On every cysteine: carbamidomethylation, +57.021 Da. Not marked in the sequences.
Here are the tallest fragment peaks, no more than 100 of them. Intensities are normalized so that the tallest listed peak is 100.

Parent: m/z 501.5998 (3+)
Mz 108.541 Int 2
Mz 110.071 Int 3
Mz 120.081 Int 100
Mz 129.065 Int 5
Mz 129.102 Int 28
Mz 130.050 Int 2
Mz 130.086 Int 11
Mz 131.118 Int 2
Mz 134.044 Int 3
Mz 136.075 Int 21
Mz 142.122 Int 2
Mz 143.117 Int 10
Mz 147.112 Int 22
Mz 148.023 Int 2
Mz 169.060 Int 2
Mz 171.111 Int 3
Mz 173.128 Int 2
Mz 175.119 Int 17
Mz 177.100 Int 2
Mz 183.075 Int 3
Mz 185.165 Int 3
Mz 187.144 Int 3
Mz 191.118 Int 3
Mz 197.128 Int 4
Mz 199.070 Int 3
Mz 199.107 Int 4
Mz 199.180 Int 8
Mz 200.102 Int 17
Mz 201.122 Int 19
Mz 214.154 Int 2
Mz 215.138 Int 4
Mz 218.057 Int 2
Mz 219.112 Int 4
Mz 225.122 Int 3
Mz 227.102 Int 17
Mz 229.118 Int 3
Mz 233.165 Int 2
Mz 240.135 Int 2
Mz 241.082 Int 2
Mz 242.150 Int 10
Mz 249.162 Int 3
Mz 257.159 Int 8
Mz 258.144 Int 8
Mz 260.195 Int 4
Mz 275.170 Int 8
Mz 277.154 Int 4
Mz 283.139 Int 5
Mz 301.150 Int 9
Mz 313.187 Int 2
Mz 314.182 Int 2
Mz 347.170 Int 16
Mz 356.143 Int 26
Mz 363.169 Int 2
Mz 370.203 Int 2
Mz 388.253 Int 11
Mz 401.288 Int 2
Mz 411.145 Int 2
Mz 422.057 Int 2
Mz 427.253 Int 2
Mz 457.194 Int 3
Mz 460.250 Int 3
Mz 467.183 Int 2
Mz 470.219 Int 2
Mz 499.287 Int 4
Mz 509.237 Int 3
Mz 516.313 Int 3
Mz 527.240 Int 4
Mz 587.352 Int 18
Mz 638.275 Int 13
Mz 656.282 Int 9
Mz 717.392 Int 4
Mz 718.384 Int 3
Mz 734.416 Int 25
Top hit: QATPEEIFAQLQK [high]
Monoisotopic mass: 1501.7777 Da
Precursor mass error: -0.1 ppm
Bond coverage: 10 of 12
Observed mass: 1501.778 Da
Order taken from the database: Q1-A2, P4-E5
Identified fragments: 147.11 (y1) | 275.17 (y2) | 388.25 (y3) | 516.31 (y4) | 587.35 (y5) | 734.42 (y6) | 200.10 (b2) | 301.15 (b3) | 527.24 (b5) | 656.28 (b6) | 129.10 (y1-18) | 130.09 (y1-17) | 257.16 (y2-18) | 258.14 (y2-17) | 499.29 (y4-17) | 717.39 (y6-17) | 183.08 (b2-17) | 283.14 (b3-18) | 509.24 (b5-18) | 638.28 (b6-18) | 171.11 (int TP-28) | 191.12 (int FA-28) | 199.11 (int TP) | 214.15 (int QL-28) | 219.11 (int FA) | 227.10 (int PE) | 242.15 (int QL) | 313.19 (int AQL) | 347.17 (int FAQ) | 356.14 (int PEE) | 457.19 (int TPEE) | 460.25 (int IFAQ) | 120.08 (imm. F)

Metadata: Sample source (organism): Phaeodactylum tricornutum. Conditions of this sample: material: cells. Digestion was done with trypsin. Mass spectrometer: Q Exactive Plus.